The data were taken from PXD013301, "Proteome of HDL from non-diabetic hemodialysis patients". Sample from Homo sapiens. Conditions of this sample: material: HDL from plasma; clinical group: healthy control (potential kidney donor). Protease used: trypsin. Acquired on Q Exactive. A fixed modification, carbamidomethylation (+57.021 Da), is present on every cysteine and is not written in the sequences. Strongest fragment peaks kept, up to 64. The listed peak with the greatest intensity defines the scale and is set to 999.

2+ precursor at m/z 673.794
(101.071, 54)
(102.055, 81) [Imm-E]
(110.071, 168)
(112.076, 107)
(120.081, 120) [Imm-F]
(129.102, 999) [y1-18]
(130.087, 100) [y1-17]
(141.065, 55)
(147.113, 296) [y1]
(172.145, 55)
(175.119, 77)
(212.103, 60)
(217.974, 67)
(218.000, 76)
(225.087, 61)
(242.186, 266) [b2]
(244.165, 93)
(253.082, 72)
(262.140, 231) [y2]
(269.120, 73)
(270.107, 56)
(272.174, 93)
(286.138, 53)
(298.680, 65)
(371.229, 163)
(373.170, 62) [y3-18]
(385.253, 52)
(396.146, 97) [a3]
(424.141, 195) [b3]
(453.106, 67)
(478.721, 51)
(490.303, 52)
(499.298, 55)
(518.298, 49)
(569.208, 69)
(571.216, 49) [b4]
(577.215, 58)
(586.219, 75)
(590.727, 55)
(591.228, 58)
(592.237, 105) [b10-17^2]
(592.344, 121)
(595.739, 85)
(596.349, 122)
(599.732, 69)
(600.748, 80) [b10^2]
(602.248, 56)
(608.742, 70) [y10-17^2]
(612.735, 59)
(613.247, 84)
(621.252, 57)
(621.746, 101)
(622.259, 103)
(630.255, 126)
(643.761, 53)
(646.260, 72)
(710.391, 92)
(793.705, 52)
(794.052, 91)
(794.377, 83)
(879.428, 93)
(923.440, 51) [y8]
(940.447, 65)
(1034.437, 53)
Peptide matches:
* LKEFGNTLEDK, carrying an iron(III) ion in place of three protons (+52.911 Da) at an undetermined site (90%)
Source protein: Apolipoprotein C-I (APOC1, P02654)
Measured neutral mass: 1345.573 Da